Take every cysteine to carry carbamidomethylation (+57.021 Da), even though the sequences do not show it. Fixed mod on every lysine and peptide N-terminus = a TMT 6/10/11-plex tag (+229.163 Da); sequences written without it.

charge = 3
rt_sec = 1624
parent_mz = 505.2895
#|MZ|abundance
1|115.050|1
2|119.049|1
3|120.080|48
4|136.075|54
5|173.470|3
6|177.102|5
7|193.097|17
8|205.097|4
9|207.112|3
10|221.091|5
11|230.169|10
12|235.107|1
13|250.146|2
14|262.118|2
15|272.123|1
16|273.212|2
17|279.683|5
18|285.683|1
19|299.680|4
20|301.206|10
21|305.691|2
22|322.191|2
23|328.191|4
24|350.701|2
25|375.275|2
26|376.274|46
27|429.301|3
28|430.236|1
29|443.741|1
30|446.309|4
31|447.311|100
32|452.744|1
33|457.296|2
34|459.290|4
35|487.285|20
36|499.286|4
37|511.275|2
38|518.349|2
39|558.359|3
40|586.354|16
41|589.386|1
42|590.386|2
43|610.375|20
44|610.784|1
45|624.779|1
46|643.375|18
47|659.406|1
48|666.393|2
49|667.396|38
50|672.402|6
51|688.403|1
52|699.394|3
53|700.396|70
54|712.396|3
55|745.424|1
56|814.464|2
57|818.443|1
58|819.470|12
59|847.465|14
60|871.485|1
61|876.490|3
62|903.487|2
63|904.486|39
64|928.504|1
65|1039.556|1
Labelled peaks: 447.311 [y2], 700.396 [b5], 136.075 [imm Y], 120.080 [imm F], 376.274 [y1], 904.486 [b7], 667.396 [y4], 487.285 [b2], 610.375 [y3], 643.375 [b4], 193.097 [int. GY-CO], 586.354 [b3], 847.465 [b6], 819.470 [a6], 301.206 [b1], 230.169 [tag ion], 672.402 [a5], 177.102 [int. GF-CO], 221.091 [int. GY], 459.290 [a2], 205.097 [int. GF], 499.286 [parent-H2O 3+], 558.359 [a3], 207.112 [int. YA-CO], 876.490 [a7], 429.301 [y2-H2O], 273.212 [a1], 814.464 [y5], 262.118 [int. GGF], 305.691 [y3 2+], 928.504 [y7], 235.107 [int. YA], 871.485 [y6], 115.050 [int. GG]
Peptide call: AWVGGFGYAK (0.99)
Modifications: only the fixed ones | Chemical formula: C68[13C]8H110N14[15N]2O16 | Calculated monoisotopic mass: 1512.8495 Da | Share of listed intensity explained: 91% | Bonds covered: 9 of 9 | Organism: Chaetomium thermophilum | Neutral mass: 1512.847 Da | Residues the ladder does not order: none

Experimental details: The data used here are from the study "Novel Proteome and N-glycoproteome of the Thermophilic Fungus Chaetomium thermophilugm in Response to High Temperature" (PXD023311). Sample source (organism): Thermochaetoides thermophila. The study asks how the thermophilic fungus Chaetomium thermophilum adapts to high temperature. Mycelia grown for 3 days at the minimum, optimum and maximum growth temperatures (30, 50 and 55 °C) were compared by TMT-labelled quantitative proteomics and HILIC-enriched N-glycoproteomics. Conditions of this sample: strain: CGMCC 3.17990; material: mycelium; medium: CCM medium; time: 3 days growth; temperature: 30, 50 and 55 °C mixed in one TMT set; fraction: 13. The enzyme used for digestion was trypsin. Acquisition: HCD on Q Exactive Plus.